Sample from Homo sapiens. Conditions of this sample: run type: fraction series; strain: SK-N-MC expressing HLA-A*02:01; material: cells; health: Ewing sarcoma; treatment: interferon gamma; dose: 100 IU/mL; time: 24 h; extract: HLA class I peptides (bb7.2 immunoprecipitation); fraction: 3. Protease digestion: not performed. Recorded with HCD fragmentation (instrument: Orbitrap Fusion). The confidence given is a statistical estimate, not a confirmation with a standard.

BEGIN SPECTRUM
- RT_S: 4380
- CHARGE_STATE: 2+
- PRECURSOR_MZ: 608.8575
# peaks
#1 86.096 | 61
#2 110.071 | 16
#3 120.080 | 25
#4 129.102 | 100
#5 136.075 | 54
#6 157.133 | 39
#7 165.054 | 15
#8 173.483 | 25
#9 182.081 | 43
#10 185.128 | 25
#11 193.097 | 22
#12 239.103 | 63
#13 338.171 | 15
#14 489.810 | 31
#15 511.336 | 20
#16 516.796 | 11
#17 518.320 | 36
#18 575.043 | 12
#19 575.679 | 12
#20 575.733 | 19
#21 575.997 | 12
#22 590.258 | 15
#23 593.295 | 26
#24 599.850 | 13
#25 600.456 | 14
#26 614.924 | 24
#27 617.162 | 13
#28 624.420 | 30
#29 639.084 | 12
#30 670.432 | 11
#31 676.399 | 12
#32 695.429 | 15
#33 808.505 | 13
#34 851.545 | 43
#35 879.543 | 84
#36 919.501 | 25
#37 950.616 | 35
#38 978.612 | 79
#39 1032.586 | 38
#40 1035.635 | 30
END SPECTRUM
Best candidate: ALLGRIPSAVGY, 99%
PTMs: none
Formula: C56H93N15O15
Theoretical neutral mass: 1215.6976 Da
Precursor error: +2.4 ppm
Bond coverage: 8 of 11
Neutral mass: 1215.700 Da
Ions assigned: 182.081 y1+ | 239.103 y2+ | 338.171 y3+ | 593.295 y6+ | 919.501 y9+ | 1032.586 y10+ | 516.796 y10++ | 185.128 b2+ | 511.336 b5+ | 624.420 b6+ | 808.505 b8+ | 879.543 b9+ | 978.612 b10+ | 489.810 b10++ | 1035.635 b11+ | 518.320 b11++ | 157.133 a2+ | 851.545 a9+ | 950.616 a10+ | 599.850 precursor-H2O++ | 86.096 L/I immonium | 136.075 Y immonium